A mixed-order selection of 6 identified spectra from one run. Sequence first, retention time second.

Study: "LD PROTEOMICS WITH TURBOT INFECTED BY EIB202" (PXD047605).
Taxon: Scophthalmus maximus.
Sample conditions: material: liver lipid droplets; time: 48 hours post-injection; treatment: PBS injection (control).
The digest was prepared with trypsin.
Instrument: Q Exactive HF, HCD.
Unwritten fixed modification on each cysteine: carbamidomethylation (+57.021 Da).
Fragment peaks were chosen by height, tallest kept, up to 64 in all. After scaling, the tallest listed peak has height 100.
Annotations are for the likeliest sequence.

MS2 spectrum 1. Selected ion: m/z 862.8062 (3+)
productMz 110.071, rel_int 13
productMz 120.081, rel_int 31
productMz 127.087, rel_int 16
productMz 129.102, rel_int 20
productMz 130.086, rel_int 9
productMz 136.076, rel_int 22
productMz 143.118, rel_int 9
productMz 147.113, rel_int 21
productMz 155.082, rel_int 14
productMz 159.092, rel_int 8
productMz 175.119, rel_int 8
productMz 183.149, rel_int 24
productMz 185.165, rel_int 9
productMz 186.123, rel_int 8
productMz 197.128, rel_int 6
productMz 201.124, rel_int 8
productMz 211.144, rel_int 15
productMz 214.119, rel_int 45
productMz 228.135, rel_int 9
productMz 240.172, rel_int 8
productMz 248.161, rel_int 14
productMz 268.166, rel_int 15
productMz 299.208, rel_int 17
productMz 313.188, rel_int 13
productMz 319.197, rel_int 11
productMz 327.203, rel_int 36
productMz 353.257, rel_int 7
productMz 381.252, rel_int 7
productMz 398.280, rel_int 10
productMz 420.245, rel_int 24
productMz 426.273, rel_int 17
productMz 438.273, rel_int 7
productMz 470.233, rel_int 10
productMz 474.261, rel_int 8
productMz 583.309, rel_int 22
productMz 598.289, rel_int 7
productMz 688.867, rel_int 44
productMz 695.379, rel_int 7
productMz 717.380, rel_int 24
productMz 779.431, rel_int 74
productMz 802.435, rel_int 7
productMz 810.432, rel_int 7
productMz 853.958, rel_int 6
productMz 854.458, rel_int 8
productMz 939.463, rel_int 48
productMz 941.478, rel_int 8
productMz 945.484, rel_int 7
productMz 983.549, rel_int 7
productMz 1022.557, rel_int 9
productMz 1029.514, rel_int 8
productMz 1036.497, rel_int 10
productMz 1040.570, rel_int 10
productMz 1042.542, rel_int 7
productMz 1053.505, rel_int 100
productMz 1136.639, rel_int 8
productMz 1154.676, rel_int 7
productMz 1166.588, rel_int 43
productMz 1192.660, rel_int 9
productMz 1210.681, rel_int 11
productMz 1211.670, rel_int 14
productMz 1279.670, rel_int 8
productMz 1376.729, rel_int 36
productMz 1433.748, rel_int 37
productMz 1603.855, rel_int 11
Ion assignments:
* 127.09 = GP-CO internal
* 129.10 = y1-H2O
* 130.09 = y1-NH3
* 136.08 = imm. Y
* 147.11 = y1
* 155.08 = GP internal
* 183.15 = PL-CO internal
* 186.12 = a3
* 197.13 = PV internal
* 201.12 = SL internal
* 211.14 = PL internal
* 214.12 = b3
* 228.14 = LN internal
* 248.16 = y2
* 268.17 = LGP internal
* 299.21 = a4
* 319.20 = y3
* 327.20 = b4
* 381.25 = LGPL internal
* 398.28 = a5
* 420.25 = y4
* 426.27 = b5
* 438.27 = PLLN internal
* 470.23 = y8^2
* 583.31 = y5
* 688.87 = y12^2
* 695.38 = b8-NH3
* 717.38 = y13^2
* 779.43 = y7
* 802.44 = y15^2
* 939.46 = y8
* 983.55 = b11
* 1022.56 = b12-H2O
* 1040.57 = b12
* 1053.51 = y9
* 1136.64 = b13-NH3
* 1166.59 = y10
* 1192.66 = b14-H2O
* 1210.68 = b14
* 1279.67 = y11
* 1376.73 = y12
* 1433.75 = y13
* 1603.86 = y15
First choice: GGVIVNTASLAGLGPLLNCPVYTATK
Estimated probability: 99%
tR = 77.7 min

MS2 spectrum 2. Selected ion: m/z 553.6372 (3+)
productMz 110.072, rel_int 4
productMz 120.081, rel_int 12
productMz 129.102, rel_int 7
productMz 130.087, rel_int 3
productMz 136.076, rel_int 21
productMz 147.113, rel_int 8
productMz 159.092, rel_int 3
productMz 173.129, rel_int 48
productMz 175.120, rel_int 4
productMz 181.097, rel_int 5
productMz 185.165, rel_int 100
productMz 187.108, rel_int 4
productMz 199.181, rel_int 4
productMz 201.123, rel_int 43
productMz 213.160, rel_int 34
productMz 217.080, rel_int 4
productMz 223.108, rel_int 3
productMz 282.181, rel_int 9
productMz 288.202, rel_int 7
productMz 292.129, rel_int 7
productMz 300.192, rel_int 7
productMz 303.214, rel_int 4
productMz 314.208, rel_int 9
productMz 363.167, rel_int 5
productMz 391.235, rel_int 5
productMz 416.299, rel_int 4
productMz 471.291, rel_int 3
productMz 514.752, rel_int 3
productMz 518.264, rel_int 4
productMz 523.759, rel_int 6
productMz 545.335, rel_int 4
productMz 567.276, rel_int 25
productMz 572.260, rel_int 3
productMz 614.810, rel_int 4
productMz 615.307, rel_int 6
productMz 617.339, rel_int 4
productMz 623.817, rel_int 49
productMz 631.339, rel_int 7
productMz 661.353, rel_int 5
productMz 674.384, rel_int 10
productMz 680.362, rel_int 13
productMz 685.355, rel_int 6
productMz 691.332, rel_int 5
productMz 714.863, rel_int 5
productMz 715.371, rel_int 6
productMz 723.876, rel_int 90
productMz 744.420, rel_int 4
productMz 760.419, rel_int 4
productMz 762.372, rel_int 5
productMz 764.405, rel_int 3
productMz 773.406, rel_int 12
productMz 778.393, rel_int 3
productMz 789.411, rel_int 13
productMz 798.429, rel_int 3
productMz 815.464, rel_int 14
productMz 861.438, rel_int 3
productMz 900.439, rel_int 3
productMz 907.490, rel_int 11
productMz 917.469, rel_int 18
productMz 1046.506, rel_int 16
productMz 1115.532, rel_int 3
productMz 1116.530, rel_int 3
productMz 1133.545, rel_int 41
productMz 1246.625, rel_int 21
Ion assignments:
* 129.10 = y1-H2O
* 130.09 = y1-NH3
* 147.11 = y1
* 173.13 = SI-CO internal
* 185.17 = a2
* 187.11 = VS internal
* 201.12 = SI internal
* 213.16 = b2
* 217.08 = SE internal
* 282.18 = b3-H2O
* 300.19 = b3
* 303.21 = y2
* 314.21 = SIL internal
* 416.30 = y3
* 514.75 = y8-H2O^2
* 523.76 = y8^2
* 567.28 = y9^2
* 614.81 = y10-H2O^2
* 615.31 = y10-NH3^2
* 623.82 = y10^2
* 674.38 = y5
* 680.36 = y11^2
* 714.86 = y12-H2O^2
* 715.37 = y12-H2O^2 M+1
* 723.88 = y12^2
* 764.41 = y13-H2O^2
* 773.41 = y13^2
* 789.41 = y6
* 900.44 = y7-NH3
* 917.47 = y7
* 1046.51 = y8
* 1115.53 = y9-H2O
* 1116.53 = y9-H2O M+1
* 1133.55 = y9
* 1246.63 = y10
First choice: LVSILSEQDEELRK
Estimated probability: 99%
Probably co-isolated: YQAILDDLR, 2+, precursor 553.80. Ions: y1 175.12, y2 288.20, b2 292.13, b3 363.17, y5 631.34, y6 744.42, y7 815.46
tR = 32.2 min

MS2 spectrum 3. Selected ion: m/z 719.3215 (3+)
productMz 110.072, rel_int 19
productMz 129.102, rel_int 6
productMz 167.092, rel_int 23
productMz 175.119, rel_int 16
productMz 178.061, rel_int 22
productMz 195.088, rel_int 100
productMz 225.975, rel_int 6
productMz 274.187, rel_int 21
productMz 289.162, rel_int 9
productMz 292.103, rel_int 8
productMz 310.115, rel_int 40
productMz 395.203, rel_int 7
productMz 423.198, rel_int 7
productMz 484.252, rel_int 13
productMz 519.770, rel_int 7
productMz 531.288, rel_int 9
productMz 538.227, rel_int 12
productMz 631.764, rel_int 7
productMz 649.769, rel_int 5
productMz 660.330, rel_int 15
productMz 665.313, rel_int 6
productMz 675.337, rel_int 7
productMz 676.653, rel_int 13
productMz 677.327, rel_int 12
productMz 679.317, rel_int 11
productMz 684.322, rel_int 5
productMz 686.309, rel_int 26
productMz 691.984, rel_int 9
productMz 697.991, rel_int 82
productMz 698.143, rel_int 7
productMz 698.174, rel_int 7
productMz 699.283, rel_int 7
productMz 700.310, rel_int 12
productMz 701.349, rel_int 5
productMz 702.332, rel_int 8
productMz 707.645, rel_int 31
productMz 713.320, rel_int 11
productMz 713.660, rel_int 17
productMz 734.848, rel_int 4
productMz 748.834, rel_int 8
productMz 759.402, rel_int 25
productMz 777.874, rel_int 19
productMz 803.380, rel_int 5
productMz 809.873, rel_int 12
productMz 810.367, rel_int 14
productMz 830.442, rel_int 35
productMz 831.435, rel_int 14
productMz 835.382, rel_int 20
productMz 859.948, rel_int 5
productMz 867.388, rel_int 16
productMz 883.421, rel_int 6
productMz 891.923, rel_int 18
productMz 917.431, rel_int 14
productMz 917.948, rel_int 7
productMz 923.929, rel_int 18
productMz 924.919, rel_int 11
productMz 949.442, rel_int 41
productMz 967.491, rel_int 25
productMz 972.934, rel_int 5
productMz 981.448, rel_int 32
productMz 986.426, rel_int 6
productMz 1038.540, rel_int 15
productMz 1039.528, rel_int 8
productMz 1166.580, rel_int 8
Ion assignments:
* 110.07 = imm. H
* 167.09 = a2
* 175.12 = y1
* 195.09 = b2
* 274.19 = y2
* 292.10 = b3-H2O
* 310.12 = b3
* 395.20 = a4
* 423.20 = b4
* 484.25 = y8^2
* 519.77 = y9^2
* 531.29 = y4
* 538.23 = b5
* 660.33 = y5
* 684.32 = y12-NH3^2
* 697.99 = precursor-CH4SO^3
* 699.28 = b13^2
* 700.31 = y18^3
* 713.32 = precursor-H2O^3
* 713.66 = precursor-H2O^3 M+1
* 759.40 = y6
* 777.87 = y14-CH4SO^2
* 809.87 = y14^2
* 810.37 = y14^2 M+1
* 830.44 = y7
* 835.38 = y15-CH4SO^2
* 867.39 = y15^2
* 891.92 = y16-CH4SO^2
* 923.93 = y16^2
* 949.44 = y17-CH4SO^2
* 967.49 = y8
* 972.93 = y17-NH3^2
* 981.45 = y17^2
* 1038.54 = y9
* 1166.58 = y10
First choice: GHDLDSM[+15.9949]M[+15.9949]AQAHAVEQEVR
Estimated probability: 99%
tR = 11.8 min

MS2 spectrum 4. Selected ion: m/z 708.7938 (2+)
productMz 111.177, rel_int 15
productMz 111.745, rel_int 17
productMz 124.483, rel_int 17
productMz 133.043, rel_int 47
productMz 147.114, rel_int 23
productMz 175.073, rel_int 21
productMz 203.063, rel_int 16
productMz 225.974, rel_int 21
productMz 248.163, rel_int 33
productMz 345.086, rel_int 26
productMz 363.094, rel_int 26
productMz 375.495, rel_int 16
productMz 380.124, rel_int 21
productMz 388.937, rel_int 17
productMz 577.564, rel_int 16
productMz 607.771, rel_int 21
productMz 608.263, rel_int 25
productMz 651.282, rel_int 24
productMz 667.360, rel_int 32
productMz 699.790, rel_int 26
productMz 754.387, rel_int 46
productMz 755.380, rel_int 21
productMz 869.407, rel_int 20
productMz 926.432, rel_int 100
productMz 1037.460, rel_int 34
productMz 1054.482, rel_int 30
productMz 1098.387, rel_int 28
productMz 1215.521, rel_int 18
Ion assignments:
* 133.04 = imm. C(cam)
* 147.11 = y1
* 175.07 = a2
* 203.06 = b2
* 248.16 = y2
* 345.09 = b3-H2O
* 363.09 = b3
* 607.77 = y12^2
* 651.28 = y13^2
* 667.36 = y7
* 699.79 = precursor-H2O^2
* 754.39 = y8
* 869.41 = y9
* 926.43 = y10
* 1037.46 = y11-NH3
* 1054.48 = y11
* 1098.39 = b11
First choice: DSCQGDSGGPHATK
Estimated probability: 99%
tR = 1.3 min

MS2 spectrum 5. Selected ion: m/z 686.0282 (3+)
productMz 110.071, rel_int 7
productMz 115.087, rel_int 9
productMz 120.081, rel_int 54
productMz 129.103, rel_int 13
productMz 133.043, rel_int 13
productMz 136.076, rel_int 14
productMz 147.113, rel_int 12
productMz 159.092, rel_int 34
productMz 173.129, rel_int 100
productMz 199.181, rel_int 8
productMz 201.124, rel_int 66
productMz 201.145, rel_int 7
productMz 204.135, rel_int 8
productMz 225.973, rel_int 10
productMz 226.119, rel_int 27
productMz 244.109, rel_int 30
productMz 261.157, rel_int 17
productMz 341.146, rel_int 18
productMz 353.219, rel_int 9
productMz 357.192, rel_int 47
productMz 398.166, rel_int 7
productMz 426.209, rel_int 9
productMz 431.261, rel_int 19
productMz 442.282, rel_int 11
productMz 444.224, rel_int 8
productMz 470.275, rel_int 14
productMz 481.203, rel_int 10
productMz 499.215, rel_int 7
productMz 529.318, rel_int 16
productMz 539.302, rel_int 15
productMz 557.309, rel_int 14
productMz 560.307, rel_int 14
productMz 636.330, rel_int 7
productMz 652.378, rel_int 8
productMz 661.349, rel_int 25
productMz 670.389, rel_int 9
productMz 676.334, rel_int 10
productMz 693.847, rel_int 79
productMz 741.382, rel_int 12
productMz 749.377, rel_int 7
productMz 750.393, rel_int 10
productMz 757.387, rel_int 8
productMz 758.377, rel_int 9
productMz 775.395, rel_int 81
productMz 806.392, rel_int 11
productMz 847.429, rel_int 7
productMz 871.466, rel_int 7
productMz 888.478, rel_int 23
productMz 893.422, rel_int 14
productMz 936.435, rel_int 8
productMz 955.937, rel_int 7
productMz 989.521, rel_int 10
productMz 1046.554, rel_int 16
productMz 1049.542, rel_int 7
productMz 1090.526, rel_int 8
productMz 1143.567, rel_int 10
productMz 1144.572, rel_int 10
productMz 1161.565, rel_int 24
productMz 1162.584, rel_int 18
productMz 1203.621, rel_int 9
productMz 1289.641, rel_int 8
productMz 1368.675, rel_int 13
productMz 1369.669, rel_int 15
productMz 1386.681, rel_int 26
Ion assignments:
* 129.10 = y1-H2O
* 147.11 = y1
* 159.09 = imm. W
* 173.13 = a2
* 201.12 = b2
* 204.14 = y2
* 226.12 = PQ internal
* 244.11 = GW internal
* 261.16 = y3
* 341.15 = PQD internal
* 353.22 = b4-H2O
* 357.19 = IGW internal
* 398.17 = PQDG internal
* 431.26 = y5
* 470.28 = IIGW internal
* 499.22 = PQDGT internal
* 529.32 = a5
* 539.30 = b5-H2O
* 557.31 = b5
* 560.31 = y6
* 652.38 = b6-H2O
* 661.35 = y7
* 670.39 = b6
* 693.85 = y14^2
* 741.38 = y15-H2O^2
* 750.39 = y15^2
* 757.39 = y8-H2O
* 758.38 = y8-NH3
* 775.40 = y8
* 871.47 = y9-NH3
* 888.48 = y9
* 989.52 = y10
* 1046.55 = y11
* 1049.54 = b10-H2O
* 1143.57 = y12-H2O
* 1144.57 = y12-H2O M+1
* 1161.57 = y12
* 1289.64 = y13
* 1368.68 = y14-H2O
* 1369.67 = y14-NH3
* 1386.68 = y14
First choice: SIIGWLPQDGTINTEGLGGK
Estimated probability: 99%
tR = 65.2 min

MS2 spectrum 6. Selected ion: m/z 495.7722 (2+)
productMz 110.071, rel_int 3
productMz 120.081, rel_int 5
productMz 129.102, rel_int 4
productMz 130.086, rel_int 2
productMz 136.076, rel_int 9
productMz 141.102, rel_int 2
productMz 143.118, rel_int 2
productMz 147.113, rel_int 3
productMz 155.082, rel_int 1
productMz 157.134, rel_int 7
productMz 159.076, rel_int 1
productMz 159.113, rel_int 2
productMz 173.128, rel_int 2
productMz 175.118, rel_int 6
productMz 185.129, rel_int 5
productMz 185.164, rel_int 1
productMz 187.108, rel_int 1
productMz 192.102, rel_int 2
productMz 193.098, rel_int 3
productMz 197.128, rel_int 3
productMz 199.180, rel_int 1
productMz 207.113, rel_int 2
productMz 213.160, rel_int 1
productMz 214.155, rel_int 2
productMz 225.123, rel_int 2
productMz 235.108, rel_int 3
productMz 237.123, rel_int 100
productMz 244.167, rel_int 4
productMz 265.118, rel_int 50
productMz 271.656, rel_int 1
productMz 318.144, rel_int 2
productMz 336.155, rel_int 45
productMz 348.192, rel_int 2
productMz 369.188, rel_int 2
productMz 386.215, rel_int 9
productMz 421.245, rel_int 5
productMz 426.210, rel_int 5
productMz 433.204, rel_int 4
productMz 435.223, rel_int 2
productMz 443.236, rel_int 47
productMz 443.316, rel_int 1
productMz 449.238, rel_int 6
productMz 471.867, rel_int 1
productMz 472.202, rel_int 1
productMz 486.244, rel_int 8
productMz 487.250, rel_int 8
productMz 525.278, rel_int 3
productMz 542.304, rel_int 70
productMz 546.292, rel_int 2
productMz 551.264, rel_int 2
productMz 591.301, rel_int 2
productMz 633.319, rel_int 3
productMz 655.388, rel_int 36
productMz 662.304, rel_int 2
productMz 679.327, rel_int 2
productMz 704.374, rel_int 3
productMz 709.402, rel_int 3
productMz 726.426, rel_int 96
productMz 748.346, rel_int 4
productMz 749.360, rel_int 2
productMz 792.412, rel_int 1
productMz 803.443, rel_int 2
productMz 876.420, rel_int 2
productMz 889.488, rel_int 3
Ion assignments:
* 136.08 = imm. Y
* 155.08 = GP internal
* 157.13 = AI-CO internal
* 175.12 = y1
* 185.13 = AI internal
* 185.16 = IV-CO internal
* 207.11 = YA-CO internal
* 213.16 = IV internal
* 235.11 = YA internal
* 237.12 = a2
* 265.12 = b2
* 271.66 = y5^2
* 318.14 = b3-H2O
* 336.16 = b3
* 348.19 = YAI internal
* 369.19 = y3-NH3
* 386.22 = y3
* 421.25 = a4
* 426.21 = y4-NH3
* 443.24 = y4
* 449.24 = b4
* 525.28 = y5-NH3
* 542.30 = y5
* 655.39 = y6
* 709.40 = y7-NH3
* 726.43 = y7
* 889.49 = y8
First choice: TYAIVGPNR
Estimated probability: 99%
tR = 16.8 min